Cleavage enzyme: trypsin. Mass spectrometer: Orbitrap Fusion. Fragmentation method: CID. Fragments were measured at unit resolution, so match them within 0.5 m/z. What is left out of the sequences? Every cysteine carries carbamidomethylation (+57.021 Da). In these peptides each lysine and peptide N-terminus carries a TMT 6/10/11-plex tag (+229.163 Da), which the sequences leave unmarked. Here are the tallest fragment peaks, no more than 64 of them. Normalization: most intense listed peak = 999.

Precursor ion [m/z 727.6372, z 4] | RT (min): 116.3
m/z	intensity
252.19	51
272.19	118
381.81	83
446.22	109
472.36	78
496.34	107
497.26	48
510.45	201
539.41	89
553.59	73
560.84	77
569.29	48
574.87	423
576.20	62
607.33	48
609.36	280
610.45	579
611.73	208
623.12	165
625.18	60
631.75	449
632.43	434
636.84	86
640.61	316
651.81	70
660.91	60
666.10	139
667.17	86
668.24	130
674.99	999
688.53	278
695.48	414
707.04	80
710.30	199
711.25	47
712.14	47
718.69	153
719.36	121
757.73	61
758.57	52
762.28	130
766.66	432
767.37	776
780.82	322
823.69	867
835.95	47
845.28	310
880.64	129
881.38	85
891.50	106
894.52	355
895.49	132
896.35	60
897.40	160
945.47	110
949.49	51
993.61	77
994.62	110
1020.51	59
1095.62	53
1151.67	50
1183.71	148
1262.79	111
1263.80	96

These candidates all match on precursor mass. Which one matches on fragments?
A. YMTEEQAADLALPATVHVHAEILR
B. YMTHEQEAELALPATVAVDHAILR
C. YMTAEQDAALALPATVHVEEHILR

B (YMTHEQEAELALPATVAVDHAILR).

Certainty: 99%
Peak assignments:
674.99 b9²⁺
823.69 b12²⁺ or y7
610.45 b8²⁺
631.75 y12²⁺
766.66 b11²⁺
574.87 b7²⁺
894.52 y8
780.82 y15²⁺
845.28 y16²⁺
609.36 y5
688.53 y13²⁺
510.45 b6²⁺
1183.71 y22-H2O²⁺
895.49 y8 iso1
762.28 b4
880.64 y17²⁺
1262.79 y12
945.47 y18²⁺
446.22 b5²⁺
496.34 a2
891.50 b5
1263.80 y12 iso1
381.81 b4²⁺
472.36 y4
993.61 y9
625.18 b3
607.33 b3-H2O
835.95 y16-H2O²⁺